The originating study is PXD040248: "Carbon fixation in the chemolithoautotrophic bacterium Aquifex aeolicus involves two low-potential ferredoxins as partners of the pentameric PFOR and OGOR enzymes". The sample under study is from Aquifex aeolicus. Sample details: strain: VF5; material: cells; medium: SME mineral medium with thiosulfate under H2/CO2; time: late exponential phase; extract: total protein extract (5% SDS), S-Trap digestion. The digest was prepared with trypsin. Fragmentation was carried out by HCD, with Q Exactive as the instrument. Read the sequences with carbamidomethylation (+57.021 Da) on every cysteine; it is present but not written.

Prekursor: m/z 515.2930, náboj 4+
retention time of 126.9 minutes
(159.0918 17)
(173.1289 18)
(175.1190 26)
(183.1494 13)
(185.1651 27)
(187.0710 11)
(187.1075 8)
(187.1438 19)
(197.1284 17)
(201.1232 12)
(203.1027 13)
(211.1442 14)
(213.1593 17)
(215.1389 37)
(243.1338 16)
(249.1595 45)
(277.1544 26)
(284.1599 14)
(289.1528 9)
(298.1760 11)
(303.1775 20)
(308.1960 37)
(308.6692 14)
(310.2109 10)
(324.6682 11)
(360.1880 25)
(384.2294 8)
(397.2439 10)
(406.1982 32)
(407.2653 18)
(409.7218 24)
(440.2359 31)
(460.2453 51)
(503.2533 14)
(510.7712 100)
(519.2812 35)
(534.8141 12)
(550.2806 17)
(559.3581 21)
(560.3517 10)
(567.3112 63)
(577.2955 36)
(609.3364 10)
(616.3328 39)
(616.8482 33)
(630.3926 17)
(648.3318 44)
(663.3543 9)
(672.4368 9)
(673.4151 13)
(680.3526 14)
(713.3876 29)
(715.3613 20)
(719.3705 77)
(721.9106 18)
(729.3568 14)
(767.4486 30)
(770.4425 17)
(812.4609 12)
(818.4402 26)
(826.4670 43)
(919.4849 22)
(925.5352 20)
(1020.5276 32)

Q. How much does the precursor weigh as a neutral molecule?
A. Computed: 2057.143 Da. Method: (m/z − 1.00728) × 4.

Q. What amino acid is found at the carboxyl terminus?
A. Arginine, i.e. R.

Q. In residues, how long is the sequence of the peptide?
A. Residues: 18.

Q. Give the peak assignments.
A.
* 175.1190 = y1
* 303.1775 = y2
* 440.2359 = y3
* 577.2955 = y4
* 289.1528 = y4^2
* 648.3318 = y5
* 324.6682 = y5^2
* 719.3705 = y6
* 360.1880 = y6^2
* 818.4402 = y7
* 409.7218 = y7^2
* 919.4849 = y8
* 460.2453 = y8^2
* 1020.5276 = y9
* 510.7712 = y9^2
* 567.3112 = y10^2
* 616.8482 = y11^2
* 721.9106 = y13^2
* 770.4425 = y14^2
* 277.1544 = b2
* 406.1982 = b3
* 519.2812 = b4
* 616.3328 = b5
* 713.3876 = b6
* 826.4670 = b7
* 925.5352 = b8
* 249.1595 = a2
* 173.1289 = int(TV-28)
* 183.1494 = int(LP-28)
* 185.1651 = int(LV-28)
* 187.1438 = int(IT-28)
* 197.1284 = int(IT-18)
* 201.1232 = int(TV)
* 203.1027 = int(TT)
* 211.1442 = int(LP)
* 213.1593 = int(LV)
* 215.1389 = int(IT)
* 243.1338 = int(LE)
* 308.1960 = int(LPP)
* 310.2109 = int(PLV)
* 407.2653 = int(PPLV)

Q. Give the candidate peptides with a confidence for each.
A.
1. YLELPPLVITTVAAHHQR, probability 0.99

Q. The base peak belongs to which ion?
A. m/z 510.7712 is labelled y9^2, which refers to the last 9 residues (TTVAAHHQR), charge 2+.